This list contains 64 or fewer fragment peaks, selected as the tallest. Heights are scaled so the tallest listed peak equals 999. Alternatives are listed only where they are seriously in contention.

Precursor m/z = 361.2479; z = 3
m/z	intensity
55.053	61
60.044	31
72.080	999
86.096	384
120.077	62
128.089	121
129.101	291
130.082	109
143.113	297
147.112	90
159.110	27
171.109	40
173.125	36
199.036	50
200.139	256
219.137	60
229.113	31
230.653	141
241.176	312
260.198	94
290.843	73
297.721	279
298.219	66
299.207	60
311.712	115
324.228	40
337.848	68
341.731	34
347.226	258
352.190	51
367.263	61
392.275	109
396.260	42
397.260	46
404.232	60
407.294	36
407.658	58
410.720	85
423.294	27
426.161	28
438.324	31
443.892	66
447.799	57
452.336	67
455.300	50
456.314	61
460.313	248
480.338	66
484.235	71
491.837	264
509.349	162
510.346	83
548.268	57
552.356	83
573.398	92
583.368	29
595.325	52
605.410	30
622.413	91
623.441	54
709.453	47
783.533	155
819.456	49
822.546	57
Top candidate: VAKPILLSIK - 0.99
Modifications: none | Monoisotopic mass: 1080.7271 Da | Precursor mass error: -4.8 ppm | Share of listed intensity explained: 55% | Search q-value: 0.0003 | Measured neutral mass: 1080.722 Da
What each peak is:
imm. S 60.044
imm. V 72.080
imm. L/I 86.096
y1-18 129.101
y1 147.112
internal-AK 200.139
y2 260.198
b3 299.207
b6(2+) 311.712
internal-PIL 324.228
y3 347.226
y7(2+) 392.275
b4 396.260
y8-17(2+) 447.799
y8(2+) 456.314
y4 460.313
y9(2+) 491.837
b5 509.349
y5 573.398
b6-17 605.410
y7 783.533
b8 822.546

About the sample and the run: Organism(s): Morus alba. Recorded for this sample: material: suspension culture cells; extract: total protein, phenol extraction, tryptic digest; treatment: control (unelicited); time: 72 h. Proteolysis: trypsin. The peptide ions were fragmented by CID; the mass spectrometer was 6550 iFunnel Q-TOF LC/MS.